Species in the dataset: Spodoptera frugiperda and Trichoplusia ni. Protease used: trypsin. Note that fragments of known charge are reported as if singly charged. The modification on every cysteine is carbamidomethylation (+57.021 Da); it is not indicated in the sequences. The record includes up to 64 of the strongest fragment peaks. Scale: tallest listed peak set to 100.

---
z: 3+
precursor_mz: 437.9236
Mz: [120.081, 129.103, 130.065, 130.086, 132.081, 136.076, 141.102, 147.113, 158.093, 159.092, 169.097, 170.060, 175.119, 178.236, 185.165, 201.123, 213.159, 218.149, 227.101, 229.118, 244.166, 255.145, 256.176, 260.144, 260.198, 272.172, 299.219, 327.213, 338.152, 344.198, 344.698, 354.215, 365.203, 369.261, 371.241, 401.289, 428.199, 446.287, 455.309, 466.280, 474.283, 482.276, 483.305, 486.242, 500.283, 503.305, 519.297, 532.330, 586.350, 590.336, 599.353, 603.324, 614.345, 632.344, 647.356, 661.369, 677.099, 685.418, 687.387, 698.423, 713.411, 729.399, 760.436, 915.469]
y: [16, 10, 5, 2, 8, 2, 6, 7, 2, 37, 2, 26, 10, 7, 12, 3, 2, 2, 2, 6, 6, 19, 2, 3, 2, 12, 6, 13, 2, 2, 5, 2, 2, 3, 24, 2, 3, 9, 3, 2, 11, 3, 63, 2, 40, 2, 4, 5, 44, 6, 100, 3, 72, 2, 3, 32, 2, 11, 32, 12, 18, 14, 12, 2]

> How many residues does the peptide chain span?
The peptide has 11 residues.

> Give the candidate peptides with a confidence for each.
RLVNMVVEVPR
Posterior probability: 99%
Next best: none close

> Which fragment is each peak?
y5 at 599.35, b5 at 614.35, b4 at 483.31, a5 at 586.35, y4 at 500.28, y3 at 371.24, y2-NH3 at 255.15, b6 at 713.41, y2 at 272.17, LV-CO internal at 185.17, y6 at 698.42, a6 at 685.42, y1 at 175.12, VE internal at 229.12, a4 at 455.31, y4-H2O at 482.28, VE-CO internal at 201.12, b3 at 369.26, LV internal at 213.16, y3-NH3 at 354.22, b4-NH3 at 466.28, y1-NH3 at 158.09

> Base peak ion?
You are looking at y5 at m/z 599.353, which corresponds to the last 5 residues (VEVPR), charge 1+.

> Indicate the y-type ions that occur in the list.
y1, y2, y3, y4, y5 and y6.

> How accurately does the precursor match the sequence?
Expected m/z 437.9237; deviation -0.2 ppm.

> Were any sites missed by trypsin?
1 skipped, after R1.